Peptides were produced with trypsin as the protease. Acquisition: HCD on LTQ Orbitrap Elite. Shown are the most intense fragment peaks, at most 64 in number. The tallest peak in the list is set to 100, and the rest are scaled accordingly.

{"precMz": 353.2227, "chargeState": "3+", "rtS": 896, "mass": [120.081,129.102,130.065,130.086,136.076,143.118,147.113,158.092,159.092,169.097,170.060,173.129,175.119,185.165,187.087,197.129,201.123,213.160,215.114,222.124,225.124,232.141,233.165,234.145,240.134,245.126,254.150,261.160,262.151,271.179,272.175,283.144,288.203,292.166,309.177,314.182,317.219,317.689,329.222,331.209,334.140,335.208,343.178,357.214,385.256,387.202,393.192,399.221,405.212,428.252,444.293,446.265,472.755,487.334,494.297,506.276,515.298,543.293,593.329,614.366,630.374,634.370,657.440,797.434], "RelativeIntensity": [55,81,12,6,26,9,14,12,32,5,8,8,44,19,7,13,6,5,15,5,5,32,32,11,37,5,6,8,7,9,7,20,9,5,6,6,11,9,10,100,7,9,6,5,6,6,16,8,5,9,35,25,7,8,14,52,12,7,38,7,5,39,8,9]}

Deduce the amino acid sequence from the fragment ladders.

A neutral mass of 1056.646 Da follows from the precursor at m/z 353.2227 with charge 3+.

We read the y series from the C-terminus, starting from water plus a proton (19.018):
y1 175.119: +156.101 = R
y2 232.141: +57.022 = G
y3 331.209: +99.068 = V
y4 444.293: +113.084 = L/I
y5 630.374: +186.081 = W
The last y ion falls 427.28 short of MH+, which corresponds to a gap (residues unknown)

In the b series, reading runs from the N-terminus and begins at a proton (1.007):
b? 329.222: +328.215 = a gap (residues unknown)
b? 614.366: +285.144 = a gap consistent with E + R, or V + W

The complement of y 630.374 lies 99.06 from b 329.222: V

Together the steps give [gap 328.215]VWLVGR, with each open stretch written as its mass. Mass does not tell L from I, so L stands for either.

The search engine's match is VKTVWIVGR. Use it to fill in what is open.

The gap of 328.215 is VKT, calculated 328.211.
Peptide mass: 1056.644 Da (calculated).

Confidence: very strong
Fragment matches: y1-NH3 at 158.092; imm W at 159.092; y1 at 175.119; y2-NH3 at 215.114; y2 at 232.141; y3-NH3 at 314.182; b3 at 329.222; y3 at 331.209; TVW internal at 387.202; y4 at 444.293; KTVW internal at 515.298; b5 at 614.366; y5 at 630.374